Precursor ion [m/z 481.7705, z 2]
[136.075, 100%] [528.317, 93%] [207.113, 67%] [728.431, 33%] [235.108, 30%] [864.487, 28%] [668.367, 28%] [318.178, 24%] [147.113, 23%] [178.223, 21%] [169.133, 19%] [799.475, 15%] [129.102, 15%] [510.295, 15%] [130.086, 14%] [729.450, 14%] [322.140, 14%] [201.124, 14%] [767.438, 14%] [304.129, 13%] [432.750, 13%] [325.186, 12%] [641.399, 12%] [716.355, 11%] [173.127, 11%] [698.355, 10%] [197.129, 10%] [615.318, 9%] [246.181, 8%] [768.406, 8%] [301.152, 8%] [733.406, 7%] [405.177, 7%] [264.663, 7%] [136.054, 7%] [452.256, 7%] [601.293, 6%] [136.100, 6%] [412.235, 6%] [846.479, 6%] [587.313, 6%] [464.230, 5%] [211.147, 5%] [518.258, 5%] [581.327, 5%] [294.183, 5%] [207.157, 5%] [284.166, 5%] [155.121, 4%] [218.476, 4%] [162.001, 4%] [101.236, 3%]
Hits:
1. YASLPLNGK | firm
Modifications: none; Elemental formula: C44H71N11O13; Precursor error: +3.3 ppm; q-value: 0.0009; Protein match: Uncharacterized protein (I4F81_011422, A0ACC3CG87); Location: 61-69; Order not fixed by the main ion series: P5-L6, N7-G8
Ion assignments: Imm-Y at 136.075 | y5 at 528.317 | a2 at 207.113 | y7 at 728.431 | b2 at 235.108 | y3 at 318.178 | y1 at 147.113 | y8 at 799.475 | y1-H2O at 129.102 | y1-NH3 at 130.086 | b3 at 322.140 | int(SL) at 201.124 | b3-H2O at 304.129 | int(PLN) at 325.186 | y6 at 641.399 | int(SL-CO) at 173.127 | y3-NH3 at 301.152 | y5^2 at 264.663

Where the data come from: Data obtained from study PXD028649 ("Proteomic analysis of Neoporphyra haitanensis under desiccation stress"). Derived from Pyropia haitanensis. Digestion enzyme: trypsin. Mass spectrometer Orbitrap Fusion Lumos, fragmentation HCD.